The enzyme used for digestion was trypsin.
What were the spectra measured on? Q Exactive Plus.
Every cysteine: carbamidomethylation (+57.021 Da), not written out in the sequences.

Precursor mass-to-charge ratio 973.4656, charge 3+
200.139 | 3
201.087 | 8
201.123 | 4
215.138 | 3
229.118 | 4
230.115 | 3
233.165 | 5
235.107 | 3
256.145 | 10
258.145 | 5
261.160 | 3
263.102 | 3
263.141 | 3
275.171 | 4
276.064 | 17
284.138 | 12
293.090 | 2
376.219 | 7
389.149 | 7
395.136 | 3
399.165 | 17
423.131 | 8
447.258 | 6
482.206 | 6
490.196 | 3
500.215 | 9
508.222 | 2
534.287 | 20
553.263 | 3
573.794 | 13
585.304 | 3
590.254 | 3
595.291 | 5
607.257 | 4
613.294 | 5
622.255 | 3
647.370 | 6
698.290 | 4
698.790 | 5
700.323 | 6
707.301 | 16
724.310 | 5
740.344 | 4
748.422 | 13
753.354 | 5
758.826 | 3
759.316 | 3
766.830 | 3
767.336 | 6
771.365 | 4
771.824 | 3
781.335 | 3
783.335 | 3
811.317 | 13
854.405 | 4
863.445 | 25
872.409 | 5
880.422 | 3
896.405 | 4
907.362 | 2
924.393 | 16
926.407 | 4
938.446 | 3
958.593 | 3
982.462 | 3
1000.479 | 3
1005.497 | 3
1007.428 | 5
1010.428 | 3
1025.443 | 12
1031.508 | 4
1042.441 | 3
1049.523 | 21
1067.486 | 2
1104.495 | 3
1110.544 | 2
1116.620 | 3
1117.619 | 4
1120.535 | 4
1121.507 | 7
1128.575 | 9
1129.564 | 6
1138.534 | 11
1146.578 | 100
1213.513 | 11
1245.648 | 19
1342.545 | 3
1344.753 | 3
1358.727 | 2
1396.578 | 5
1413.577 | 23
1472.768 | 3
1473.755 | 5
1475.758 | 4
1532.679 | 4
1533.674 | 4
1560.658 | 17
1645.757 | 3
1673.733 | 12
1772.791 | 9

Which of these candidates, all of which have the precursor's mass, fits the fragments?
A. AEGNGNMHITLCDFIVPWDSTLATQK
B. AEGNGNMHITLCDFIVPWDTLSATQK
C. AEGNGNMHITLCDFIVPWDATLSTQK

AEGNGNMHITLCDFIVPWDTLSATQK, candidate B. For the b and y ions, the match counts are 20 for A, 22 for B and 20 for C.

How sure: 99%
Annotation:
275.171 y2
376.219 y3
447.258 y4
534.287 y5
647.370 y6
748.422 y7
863.445 y8
1049.523 y9
1146.578 y10
573.794 y10++
1245.648 y11
1358.727 y12
201.087 b2
811.317 b8
924.393 b9
1025.443 b10
1138.534 b11
1413.577 b13
707.301 b13++
1560.658 b14
1673.733 b15
1772.791 b16
258.145 y2-NH3
1031.508 y9-H2O
1128.575 y10-H2O
1129.564 y10-NH3
907.362 b9-NH3
1007.428 b10-H2O
1120.535 b11-H2O
1121.507 b11-NH3
1396.578 b13-NH3
698.290 b13-H2O++
698.790 b13-NH3++
771.824 b14-H2O++
230.115 a3
896.405 a9
201.123 LS internal
215.138 IT internal
233.165 FI-CO internal
235.107 DF-CO internal
256.145 PW-CO internal
261.160 FI internal
263.102 DF internal
276.064 CD internal
284.138 PW internal
389.149 LCD internal
399.165 PWD internal
423.131 CDF internal
490.196 TLCD internal
500.215 PWDT internal
613.294 PWDTL internal